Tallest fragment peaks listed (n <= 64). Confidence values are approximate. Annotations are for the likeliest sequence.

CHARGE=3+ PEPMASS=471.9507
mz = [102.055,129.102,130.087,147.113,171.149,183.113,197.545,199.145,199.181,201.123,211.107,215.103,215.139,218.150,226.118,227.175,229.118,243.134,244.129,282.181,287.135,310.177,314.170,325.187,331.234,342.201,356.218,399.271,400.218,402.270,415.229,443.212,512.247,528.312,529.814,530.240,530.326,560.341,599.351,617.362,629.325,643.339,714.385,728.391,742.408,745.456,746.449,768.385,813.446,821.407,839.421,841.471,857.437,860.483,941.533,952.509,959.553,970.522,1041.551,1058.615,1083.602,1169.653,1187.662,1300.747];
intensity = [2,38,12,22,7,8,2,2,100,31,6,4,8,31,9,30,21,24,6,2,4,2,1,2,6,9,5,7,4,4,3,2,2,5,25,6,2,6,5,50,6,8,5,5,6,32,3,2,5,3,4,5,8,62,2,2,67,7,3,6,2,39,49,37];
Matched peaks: y1 (147.11), y2 (218.15), y3 (331.23), y4 (402.27), y6 (560.34), y7 (617.36), y8 (745.46), y9 (860.48), y10 (959.55), y11 (1058.62), y11²⁺ (529.81), y12 (1187.66), y13 (1300.75), b2 (227.18), b3 (356.22), b9 (941.53), b11 (1083.60), y1-H2O (129.10), y1-NH3 (130.09), y2-NH3 (201.12), y7-H2O (599.35), y12-H2O (1169.65), a2 (199.18), int(VV-CO) (171.15), int(VV) (199.15), int(EV-H2O) (211.11), int(VD) (215.10), int(LE-CO) (215.14), int(EV) (229.12), int(LE) (243.13), int(DK) (244.13), int(GSAA) (287.14), int(VVD) (314.17), int(LEV) (342.20), int(VDKG) (400.22), int(EVVD) (443.21), imm(E) (102.06)
Peptide matches:
- LLEVVDKGSAAIAK (prob. 99%)
Mods: none
Molecular formula: C63H112N16O20
Theoretical neutral mass: 1412.8239 Da
Explained intensity: 86%
Cleavages seen: 13 of 13
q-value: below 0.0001
Source protein: Peroxisomal hydratase-dehydrogenase-epimerase (SMACR_09269, A0A8S8ZHD1)
Species: Sordaria macrospora
Neutral mass: 1412.830 Da

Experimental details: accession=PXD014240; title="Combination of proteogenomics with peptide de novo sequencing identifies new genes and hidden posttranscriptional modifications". Sample organism: Sordaria macrospora. Conditions of this sample: strain: R19027 (wild type); genotype: wild type; genome: PRJNA391581; material: mycelium; time: 7 days; medium: BMM liquid medium; method: trypsin digestion, pH 8. Proteins were digested with trypsin.